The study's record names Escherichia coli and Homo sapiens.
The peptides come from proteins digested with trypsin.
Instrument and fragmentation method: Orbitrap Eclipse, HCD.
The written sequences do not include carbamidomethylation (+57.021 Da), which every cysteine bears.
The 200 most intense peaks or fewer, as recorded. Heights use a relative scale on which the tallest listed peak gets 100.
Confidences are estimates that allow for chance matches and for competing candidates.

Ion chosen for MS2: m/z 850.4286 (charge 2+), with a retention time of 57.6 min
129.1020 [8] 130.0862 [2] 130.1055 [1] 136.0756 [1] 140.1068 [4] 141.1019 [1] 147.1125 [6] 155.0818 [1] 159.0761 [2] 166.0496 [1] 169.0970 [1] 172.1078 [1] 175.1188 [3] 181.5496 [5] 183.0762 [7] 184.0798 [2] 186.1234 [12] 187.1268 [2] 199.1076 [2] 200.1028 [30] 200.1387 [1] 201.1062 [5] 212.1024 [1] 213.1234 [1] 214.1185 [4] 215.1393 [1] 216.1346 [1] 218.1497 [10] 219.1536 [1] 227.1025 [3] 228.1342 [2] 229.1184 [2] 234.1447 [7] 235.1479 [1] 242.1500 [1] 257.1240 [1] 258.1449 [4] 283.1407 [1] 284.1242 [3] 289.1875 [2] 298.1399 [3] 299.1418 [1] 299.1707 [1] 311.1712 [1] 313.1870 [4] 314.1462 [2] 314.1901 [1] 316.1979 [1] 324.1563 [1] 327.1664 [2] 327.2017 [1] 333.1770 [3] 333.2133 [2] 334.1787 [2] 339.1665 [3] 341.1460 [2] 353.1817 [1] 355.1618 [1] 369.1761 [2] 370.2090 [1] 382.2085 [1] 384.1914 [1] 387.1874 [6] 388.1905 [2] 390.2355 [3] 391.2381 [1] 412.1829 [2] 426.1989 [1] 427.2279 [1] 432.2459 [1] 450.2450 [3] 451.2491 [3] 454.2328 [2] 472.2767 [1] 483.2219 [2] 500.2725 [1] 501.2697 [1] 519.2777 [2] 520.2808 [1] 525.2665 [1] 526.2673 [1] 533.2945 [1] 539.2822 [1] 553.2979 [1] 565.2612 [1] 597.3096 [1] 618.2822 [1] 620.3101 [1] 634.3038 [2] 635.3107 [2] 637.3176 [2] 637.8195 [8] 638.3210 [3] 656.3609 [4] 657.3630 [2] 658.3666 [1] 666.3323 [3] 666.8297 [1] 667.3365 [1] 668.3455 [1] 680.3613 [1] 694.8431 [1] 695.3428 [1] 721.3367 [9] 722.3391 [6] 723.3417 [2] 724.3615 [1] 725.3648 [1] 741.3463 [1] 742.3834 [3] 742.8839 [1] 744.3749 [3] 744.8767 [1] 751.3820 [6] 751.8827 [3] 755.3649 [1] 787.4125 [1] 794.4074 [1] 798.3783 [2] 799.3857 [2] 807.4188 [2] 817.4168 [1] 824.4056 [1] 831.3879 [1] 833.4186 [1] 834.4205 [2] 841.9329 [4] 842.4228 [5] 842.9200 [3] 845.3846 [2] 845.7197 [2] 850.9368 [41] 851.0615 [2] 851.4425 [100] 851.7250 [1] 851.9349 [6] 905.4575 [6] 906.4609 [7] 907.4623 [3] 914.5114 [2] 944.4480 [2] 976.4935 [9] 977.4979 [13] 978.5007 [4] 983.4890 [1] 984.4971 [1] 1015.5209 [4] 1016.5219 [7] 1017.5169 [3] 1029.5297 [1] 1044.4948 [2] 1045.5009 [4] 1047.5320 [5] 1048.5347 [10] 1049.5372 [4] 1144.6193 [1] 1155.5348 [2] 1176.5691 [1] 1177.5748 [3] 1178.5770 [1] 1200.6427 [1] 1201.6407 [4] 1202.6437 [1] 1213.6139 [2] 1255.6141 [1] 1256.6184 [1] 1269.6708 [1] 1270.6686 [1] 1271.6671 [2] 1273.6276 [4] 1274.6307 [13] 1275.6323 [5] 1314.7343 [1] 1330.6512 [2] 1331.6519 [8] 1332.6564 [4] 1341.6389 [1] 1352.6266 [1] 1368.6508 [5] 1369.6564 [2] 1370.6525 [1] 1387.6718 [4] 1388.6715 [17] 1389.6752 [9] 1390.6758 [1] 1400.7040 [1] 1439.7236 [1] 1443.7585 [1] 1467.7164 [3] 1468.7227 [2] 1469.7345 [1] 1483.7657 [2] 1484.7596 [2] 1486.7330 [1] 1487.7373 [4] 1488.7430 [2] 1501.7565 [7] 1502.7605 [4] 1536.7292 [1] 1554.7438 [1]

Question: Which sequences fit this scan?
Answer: AQLGGPEAAK(prop)SDETAAK
Probability correct: 0.90

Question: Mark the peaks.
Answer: 147.11: y1 +K | 218.15: y2 +A | 289.19: y3 +A | 390.24: y4 +T | 519.28: y5 +E | 634.30: y6 +D | 721.34: y7 +S | 905.46: y8 +K(prop) | 976.49: y9 +A | 1047.53: y10 +A | 1176.57: y11 +E | 1273.63: y12 +P | 637.32: y12++ | 1330.65: y13 +G | 1387.67: y14 +G | 200.10: b2 +AQ | 313.19: b3 +L | 370.21: b4 +G | 427.23: b5 +G | 724.36: b8 +PEA | 129.10: y1-H2O | 130.09: y1-NH3 | 200.14: y2-H2O | 501.27: y5-H2O | 1029.53: y10-H2O | 1255.61: y12-H2O | 183.08: b2-NH3 | 353.18: b4-NH3 | 635.31: b7-H2O | 1048.53: b11-H2O | 525.27: b11-NH3++ | 1536.73: b16-NH3 | 172.11: a2 | 212.10: internal GGP | 228.13: internal LGG | 284.12: internal GPE | 298.14: internal PEA | 299.17: internal QLG | 327.20: internal AAK(prop) | 341.15: internal GGPE | 355.16: internal GPEA | 369.18: internal PEAA | 387.19: internal K(prop)SD | 553.30: internal PEAAK(prop) | 130.11: y1-H2O isotope | 184.08: b2-NH3 isotope | 201.11: b2 isotope | 219.15: y2 isotope | 299.14: internal PEA isotope | 314.19: b3 isotope | 388.19: internal K(prop)SD isotope | 391.24: y4 isotope | 520.28: y5 isotope | 722.34: y7 isotope | 723.34: y7 2nd isotope | 1049.54: b11-H2O isotope | 1256.62: y12-H2O isotope

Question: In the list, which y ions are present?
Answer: y1, y2, y3, y4, y5, y6, y7, y8, y9, y10, y11, y12, y13 and y14.

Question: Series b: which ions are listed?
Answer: b2, b3, b4, b5 and b8.

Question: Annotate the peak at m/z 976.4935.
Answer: The m/z 976.4935 peak is y9, meaning the last 9 residues (AKSDETAAK), charge 1+.

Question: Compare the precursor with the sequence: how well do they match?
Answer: Theoretical m/z 850.4285; mass error +0.1 ppm.